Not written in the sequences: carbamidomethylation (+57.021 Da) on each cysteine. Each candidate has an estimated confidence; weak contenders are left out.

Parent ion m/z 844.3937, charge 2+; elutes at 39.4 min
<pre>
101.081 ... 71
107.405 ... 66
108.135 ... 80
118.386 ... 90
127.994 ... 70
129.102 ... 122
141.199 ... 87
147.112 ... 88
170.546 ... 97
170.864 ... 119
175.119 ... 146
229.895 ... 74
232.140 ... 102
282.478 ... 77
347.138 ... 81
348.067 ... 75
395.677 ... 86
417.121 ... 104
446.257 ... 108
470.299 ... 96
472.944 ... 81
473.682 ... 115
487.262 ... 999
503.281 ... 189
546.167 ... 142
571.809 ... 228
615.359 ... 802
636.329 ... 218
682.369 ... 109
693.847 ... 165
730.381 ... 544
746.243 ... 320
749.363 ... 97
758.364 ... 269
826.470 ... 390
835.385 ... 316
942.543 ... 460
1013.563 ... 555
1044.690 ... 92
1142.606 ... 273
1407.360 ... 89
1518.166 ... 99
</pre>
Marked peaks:
- 175.119: y1 +R
- 232.140: y2 +G
- 487.262: y5 +PAS
- 615.359: y6 +K
- 730.381: y7 +D
- 942.543: y9 +VL
- 1013.563: y10 +A
- 1142.606: y11 +E
- 571.809: y11(2+)
- 636.329: y12(2+) +E
- 693.847: y13(2+) +D
- 758.364: y14(2+) +E
- 417.121: b4
- 546.167: b5 +E
- 746.243: b7 +EA
- 749.363: y14-H2O(2+)
- 835.385: prec-H2O(2+)
Candidates:
1. GDEDEEAVLDKPASGR, probability 99%
PTMs: none | Elemental formula: C68H110N20O30 | Calculated mass: 1686.7697 Da | Error: +1.9 ppm | Bonds covered: 11 of 15 | Protein: DEAD-box RNA helicase (AXG93_3310s1060, A0A176W0W1) | Observed mass: 1686.773 Da

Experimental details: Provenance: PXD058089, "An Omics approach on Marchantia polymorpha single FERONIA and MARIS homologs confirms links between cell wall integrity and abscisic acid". This one is from Marchantia polymorpha. Conditions of this sample: run type: fraction series; material: thallus with rhizoids; pooled conditions: Tak-1, Tak-2, Mpfer-1, Mpmri-1; extract: strong cation exchange fractionation; fraction: SCX fraction 5. Peptides were generated by digestion with trypsin. MS2 spectra: HCD, acquired on Q Exactive Plus.